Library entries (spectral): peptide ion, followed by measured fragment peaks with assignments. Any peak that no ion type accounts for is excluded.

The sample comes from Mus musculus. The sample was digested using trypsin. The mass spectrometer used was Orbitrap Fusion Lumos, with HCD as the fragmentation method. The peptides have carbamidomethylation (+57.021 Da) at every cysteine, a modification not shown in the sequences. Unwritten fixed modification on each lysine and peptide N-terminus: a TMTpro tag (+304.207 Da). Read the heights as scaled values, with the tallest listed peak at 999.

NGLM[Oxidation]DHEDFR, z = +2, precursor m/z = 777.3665
158.092	36	y1-NH3
175.119	196	y1
305.160	51	y2-NH3
305.214	32	intact tag
322.187	999	y2
391.264	43	a1
419.257	60	b1
437.215	84	y3
476.279	57	b2
561.369	80	a3
589.361	80	b3
616.781	33	b8²⁺
672.401	30	b4-CH4SO
703.316	659	y5
787.425	240	b5-CH4SO
818.341	45	y6
851.424	33	b5
901.381	36	y7-CH4SO
924.486	35	b6-CH4SO
1053.525	33	b7-CH4SO
1071.486	35	y9-CH4SO
1168.557	199	b8-CH4SO
1315.615	55	b9-CH4SO
ID confidence: 0.90